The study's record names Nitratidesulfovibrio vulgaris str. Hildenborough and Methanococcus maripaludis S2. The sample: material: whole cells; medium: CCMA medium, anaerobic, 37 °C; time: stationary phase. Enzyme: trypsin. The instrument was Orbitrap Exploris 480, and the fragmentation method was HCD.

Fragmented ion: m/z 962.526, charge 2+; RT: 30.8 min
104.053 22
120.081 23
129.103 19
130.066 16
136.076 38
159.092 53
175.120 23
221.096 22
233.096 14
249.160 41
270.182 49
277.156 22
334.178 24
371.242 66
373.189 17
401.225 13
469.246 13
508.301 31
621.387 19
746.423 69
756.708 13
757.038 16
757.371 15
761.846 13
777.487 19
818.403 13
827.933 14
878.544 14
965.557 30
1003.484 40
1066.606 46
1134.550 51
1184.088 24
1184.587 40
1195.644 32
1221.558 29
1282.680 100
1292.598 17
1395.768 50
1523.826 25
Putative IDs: {"GVLMQLSETSTGVLHPVR": 0.99}
Modified residues: none; Molecular formula: C83H142N24O26S; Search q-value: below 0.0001; Organism: Nitratidesulfovibrio vulgaris; Residues whose order the peaks leave open: G1-L3, S10-V13, P16-V17
Identified fragments:
| m/z | ion |
|---|---|
| 1282.680 | y(12) |
| 371.242 | y(3) |
| 1395.768 | y(13) |
| 270.182 | b(3) |
| 1066.606 | y(10) |
| 1195.644 | y(11) |
| 508.301 | y(4) |
| 965.557 | y(9) |
| 1523.826 | y(14) |
| 175.120 | y(1) |
| 104.053 | immonium M |
| 129.103 | a(2) |
| 621.387 | y(5) |
| 827.933 | y(15) 2+ |
| 401.225 | b(4) |